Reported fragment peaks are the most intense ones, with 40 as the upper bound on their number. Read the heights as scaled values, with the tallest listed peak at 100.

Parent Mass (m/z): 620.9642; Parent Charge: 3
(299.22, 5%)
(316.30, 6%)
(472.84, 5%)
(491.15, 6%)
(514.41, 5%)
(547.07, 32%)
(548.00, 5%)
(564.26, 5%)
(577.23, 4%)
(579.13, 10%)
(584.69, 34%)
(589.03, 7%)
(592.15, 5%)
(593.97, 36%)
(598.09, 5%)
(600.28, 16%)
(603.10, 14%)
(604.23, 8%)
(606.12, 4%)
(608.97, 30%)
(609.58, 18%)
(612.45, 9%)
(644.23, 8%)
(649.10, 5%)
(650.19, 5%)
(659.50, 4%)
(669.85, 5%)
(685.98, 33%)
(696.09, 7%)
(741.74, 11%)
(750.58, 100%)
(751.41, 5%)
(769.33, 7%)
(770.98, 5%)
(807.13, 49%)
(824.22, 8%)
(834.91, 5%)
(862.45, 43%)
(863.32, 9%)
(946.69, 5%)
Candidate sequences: {"M(+15.99)TIEYDGGRYLGWQR": 0.90}
PTMs: oxidation on M1 | Calculated mass: 1859.8625 Da | Mass error: +4.5 ppm | Protein: tRNA pseudouridine synthase A (truA, A0A2T5IM93) | Location: 6-20 | Organism: Trichococcus patagoniensis | Measured neutral mass: 1859.871 Da | Order taken from the database: M1-T2, Y5-D6, G7-Y10, L11-R15
Peak assignments: 659.50 -> y(5), 547.07 -> y(9)^2+, 685.98 -> y(11)^2+, 750.58 -> y(12)^2+, 807.13 -> y(13)^2+, 491.15 -> b(4), 769.33 -> b(6), 741.74 -> y(12)-H2O^2+ or y(12)-NH3^2+

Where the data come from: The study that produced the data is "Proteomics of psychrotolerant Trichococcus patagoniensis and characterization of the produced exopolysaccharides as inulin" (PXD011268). Biological source: Trichococcus patagoniensis. Sample conditions: strain: DSM 18806T; material: cells; treatment: growth at 30 °C; extract: French press lysate, in-gel tryptic digest; fraction: gel slice c. Protease used: trypsin. Precursors were fragmented using CID; instrument: LTQ Orbitrap. Low-resolution MS/MS; allow 0.5 m/z on fragment masses.